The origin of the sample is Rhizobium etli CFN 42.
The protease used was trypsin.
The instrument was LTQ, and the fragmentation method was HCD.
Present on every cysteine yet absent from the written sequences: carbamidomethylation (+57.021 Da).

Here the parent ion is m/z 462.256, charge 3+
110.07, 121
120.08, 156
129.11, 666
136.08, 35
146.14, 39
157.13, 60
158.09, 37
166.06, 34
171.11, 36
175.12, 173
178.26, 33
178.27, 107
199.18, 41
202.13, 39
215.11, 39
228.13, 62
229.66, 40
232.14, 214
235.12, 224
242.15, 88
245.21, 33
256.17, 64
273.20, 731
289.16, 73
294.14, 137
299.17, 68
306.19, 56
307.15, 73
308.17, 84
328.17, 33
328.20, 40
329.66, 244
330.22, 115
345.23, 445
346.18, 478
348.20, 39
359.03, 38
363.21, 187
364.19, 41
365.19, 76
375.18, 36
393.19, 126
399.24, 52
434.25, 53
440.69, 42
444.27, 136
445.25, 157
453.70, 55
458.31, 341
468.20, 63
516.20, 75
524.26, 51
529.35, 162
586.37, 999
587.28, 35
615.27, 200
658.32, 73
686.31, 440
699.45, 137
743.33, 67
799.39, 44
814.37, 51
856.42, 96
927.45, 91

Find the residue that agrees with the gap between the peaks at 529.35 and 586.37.
Observed difference: 57.02. Matching residue: glycine (G). Residue mass: 57.02.

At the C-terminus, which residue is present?
The residue is arginine (R).

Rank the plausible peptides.
AVHCFAIGALLGR 0.99

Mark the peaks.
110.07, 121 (imm(H))
120.08, 156 (imm(F))
129.11, 666 (unknown)
136.08, 35 (unknown)
146.14, 39 (unknown)
157.13, 60 (unknown)
158.09, 37 (y1-NH3)
166.06, 34 (unknown)
171.11, 36 (b2)
175.12, 173 (y1)
178.26, 33 (unknown)
178.27, 107 (unknown)
199.18, 41 (unknown)
202.13, 39 (unknown)
215.11, 39 (y2-NH3)
228.13, 62 (unknown)
229.66, 40 (y4++)
232.14, 214 (y2)
235.12, 224 (unknown)
242.15, 88 (internal-AIG)
245.21, 33 (unknown)
256.17, 64 (unknown)
273.20, 731 (unknown)
289.16, 73 (unknown)
294.14, 137 (unknown)
299.17, 68 (unknown)
306.19, 56 (unknown)
307.15, 73 (unknown)
308.17, 84 (b3)
328.17, 33 (unknown)
328.20, 40 (y3-NH3)
329.66, 244 (unknown)
330.22, 115 (unknown)
345.23, 445 (y3)
346.18, 478 (unknown)
348.20, 39 (unknown)
359.03, 38 (unknown)
363.21, 187 (unknown)
364.19, 41 (unknown)
365.19, 76 (unknown)
375.18, 36 (unknown)
393.19, 126 (unknown)
399.24, 52 (unknown)
434.25, 53 (unknown)
440.69, 42 (unknown)
444.27, 136 (unknown)
445.25, 157 (unknown)
453.70, 55 (unknown)
458.31, 341 (y4)
468.20, 63 (b4)
516.20, 75 (internal-HCFA)
524.26, 51 (unknown)
529.35, 162 (y5)
586.37, 999 (y6)
587.28, 35 (a5)
615.27, 200 (b5)
658.32, 73 (a6)
686.31, 440 (b6)
699.45, 137 (y7)
743.33, 67 (unknown)
799.39, 44 (b7)
814.37, 51 (unknown)
856.42, 96 (b8)
927.45, 91 (b9)

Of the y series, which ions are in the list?
y1, y2, y3, y4, y5, y6 and y7.